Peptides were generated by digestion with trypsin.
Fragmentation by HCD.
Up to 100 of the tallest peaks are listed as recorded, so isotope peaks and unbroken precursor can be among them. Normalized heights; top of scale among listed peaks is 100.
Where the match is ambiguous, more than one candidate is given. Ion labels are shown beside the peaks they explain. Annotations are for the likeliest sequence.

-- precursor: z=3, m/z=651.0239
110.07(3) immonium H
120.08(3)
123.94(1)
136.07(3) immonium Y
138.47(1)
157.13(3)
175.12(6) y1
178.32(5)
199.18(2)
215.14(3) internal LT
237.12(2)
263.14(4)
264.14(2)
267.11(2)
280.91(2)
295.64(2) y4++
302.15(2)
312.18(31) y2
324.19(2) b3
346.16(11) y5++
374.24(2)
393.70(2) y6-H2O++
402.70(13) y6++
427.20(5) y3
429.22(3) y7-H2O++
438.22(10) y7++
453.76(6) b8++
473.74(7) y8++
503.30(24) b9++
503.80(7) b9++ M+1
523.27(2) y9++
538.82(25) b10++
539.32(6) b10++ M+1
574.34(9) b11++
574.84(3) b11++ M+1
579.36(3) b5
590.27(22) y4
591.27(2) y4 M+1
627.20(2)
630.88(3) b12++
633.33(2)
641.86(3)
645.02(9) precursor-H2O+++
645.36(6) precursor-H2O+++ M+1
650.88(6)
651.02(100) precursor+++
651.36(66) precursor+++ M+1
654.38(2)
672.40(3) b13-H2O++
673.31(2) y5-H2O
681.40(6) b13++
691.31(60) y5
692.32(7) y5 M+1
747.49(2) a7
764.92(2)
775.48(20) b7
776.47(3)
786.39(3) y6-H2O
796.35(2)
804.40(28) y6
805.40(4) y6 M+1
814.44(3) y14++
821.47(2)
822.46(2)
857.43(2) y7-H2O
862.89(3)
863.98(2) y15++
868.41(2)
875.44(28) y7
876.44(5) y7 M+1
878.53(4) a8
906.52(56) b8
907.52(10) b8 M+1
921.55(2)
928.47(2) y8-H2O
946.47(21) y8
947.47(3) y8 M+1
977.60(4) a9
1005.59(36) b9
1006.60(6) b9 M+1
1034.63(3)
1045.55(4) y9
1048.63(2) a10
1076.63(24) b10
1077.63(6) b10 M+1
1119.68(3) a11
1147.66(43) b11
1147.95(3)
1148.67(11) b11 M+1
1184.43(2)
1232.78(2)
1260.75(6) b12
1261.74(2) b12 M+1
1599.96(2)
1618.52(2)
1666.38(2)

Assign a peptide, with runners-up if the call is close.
{"[Gln->pyro-Glu]-QIVVRPVMVAALTYDHR": 0.99}

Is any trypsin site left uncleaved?
None were missed.